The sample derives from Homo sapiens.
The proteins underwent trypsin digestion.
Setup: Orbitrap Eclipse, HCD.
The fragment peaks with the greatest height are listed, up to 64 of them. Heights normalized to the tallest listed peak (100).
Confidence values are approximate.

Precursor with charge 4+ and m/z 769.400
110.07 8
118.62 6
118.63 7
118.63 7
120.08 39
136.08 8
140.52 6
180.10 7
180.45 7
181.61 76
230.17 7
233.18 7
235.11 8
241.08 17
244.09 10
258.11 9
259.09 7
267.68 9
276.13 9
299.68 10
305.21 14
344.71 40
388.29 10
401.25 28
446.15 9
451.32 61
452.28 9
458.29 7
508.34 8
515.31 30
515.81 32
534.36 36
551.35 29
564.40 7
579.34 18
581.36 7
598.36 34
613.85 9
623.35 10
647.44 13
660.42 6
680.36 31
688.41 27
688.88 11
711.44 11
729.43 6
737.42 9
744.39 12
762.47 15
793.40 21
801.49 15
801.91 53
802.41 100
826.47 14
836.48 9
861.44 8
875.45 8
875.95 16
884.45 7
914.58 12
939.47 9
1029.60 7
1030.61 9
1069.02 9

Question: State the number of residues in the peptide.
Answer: Length: 20 residues.

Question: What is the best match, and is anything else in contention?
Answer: {"(+304.21)-FVHLLDQSDQDFQEELDLM(+15.99)K(+304.21)": 0.99}

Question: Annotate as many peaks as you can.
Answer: 802.41 = b11^2+ 13C | 451.32 = y1 | 801.91 = b11^2+ | 344.71 = b3^2+ | 120.08 = Imm-F | 534.36 = y2-CH4SO | 598.36 = y2 | 515.81 = b6^2+ 13C | 680.36 = b9^2+ | 515.31 = b6^2+ | 551.35 = b2 | 401.25 = b4^2+ | 688.41 = b3 | 793.40 = b11-NH3^2+ | 579.34 = b7^2+ | 241.08 = int EE-H2O | 875.95 = b12^2+ 13C | 762.47 = y4-CH4SO | 801.49 = b4 | 305.21 = intact tag | 826.47 = y4 | 647.44 = y3-CH4SO | 744.39 = b10^2+ | 914.58 = b5 | 711.44 = y3 | 244.09 = int DQ | 299.68 = y2^2+ | 276.13 = int FQ | 267.68 = y2-CH4SO^2+ | 452.28 = b1 | 613.85 = b8-H2O^2+ | 939.47 = b13^2+ | 258.11 = int QE | 446.15 = int DQSD | 875.45 = b12^2+ | 110.07 = Imm-H | 1029.60 = b6 | 259.09 = int EE | 660.42 = a3